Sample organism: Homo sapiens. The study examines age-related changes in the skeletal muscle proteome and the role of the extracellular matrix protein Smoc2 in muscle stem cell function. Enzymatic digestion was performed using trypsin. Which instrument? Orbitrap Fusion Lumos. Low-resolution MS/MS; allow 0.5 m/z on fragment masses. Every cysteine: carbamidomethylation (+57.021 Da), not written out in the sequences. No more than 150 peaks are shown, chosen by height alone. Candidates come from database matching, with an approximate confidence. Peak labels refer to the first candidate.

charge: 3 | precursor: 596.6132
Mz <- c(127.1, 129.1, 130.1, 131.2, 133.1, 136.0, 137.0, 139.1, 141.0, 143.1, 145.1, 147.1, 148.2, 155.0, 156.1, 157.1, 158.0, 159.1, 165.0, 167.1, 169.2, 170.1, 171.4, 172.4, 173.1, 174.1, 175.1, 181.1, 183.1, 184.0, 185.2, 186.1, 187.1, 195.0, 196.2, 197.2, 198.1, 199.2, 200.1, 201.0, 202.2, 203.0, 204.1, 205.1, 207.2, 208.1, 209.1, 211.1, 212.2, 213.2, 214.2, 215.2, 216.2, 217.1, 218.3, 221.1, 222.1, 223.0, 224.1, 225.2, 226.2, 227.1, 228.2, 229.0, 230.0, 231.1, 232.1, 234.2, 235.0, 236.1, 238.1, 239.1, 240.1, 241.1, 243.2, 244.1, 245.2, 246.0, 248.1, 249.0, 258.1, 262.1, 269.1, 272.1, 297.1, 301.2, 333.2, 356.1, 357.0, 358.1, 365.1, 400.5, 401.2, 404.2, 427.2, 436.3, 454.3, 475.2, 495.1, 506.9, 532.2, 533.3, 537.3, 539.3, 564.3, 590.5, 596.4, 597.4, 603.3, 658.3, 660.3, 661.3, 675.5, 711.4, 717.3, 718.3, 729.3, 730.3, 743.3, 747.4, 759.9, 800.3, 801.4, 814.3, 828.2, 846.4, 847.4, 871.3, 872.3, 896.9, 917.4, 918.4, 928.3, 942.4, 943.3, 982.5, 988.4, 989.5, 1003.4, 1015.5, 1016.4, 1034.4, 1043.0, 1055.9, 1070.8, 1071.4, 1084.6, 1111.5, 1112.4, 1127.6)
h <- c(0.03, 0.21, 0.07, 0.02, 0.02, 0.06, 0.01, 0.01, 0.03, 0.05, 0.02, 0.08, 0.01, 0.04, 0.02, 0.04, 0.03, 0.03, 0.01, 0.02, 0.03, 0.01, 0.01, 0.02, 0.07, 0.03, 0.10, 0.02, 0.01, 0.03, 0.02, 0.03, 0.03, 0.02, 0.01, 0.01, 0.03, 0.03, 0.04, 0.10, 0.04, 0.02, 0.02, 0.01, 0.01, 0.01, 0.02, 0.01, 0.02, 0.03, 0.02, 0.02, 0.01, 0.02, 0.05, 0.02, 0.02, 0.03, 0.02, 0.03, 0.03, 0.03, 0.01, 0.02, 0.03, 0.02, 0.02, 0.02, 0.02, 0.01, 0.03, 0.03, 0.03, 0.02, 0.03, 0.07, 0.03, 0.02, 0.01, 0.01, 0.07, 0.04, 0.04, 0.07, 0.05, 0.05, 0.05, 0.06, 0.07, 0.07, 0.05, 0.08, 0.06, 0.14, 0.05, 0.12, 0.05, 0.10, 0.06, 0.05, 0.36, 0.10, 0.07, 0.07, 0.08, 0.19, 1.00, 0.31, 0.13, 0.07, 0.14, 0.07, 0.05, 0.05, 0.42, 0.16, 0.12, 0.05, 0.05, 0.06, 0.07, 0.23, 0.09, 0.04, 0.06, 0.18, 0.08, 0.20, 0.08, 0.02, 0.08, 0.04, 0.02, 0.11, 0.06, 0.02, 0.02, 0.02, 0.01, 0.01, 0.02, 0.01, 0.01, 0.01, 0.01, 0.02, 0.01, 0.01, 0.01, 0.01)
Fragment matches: y1-H2O at 157.1; y1 at 175.1; b2-H2O at 240.1; b2 at 258.1; y2 at 262.1; b7 2+ at 272.1; b3-H2O at 297.1; y3 at 333.2; b9 2+ at 365.1; y4 at 404.2; b11-H2O 2+ at 427.2; b11 2+ at 436.3; y5 at 475.2; y6 at 532.2; y6 13C at 533.3; parent-H2O 3+ at 590.5; y7 at 603.3; b8 at 658.3; y8 at 660.3; y8 13C at 661.3; y9 at 717.3; y9 13C at 718.3; b9 at 729.3; b9 13C at 730.3; b10 at 800.3; b10 13C at 801.4; y10 at 846.4; y10 13C at 847.4; b11 at 871.3; b11 13C at 872.3; y11 at 917.4; y11 13C at 918.4; b12 at 942.4; b12 13C at 943.3; y12 at 988.4; y12 13C at 989.5; b13 at 1071.4
Proposed sequence: KEGGGGGDAAAAEGGAGAAASR - near certain
Calculated mass: 1786.8194 Da
Error: -0.9 ppm
Taxon: Homo sapiens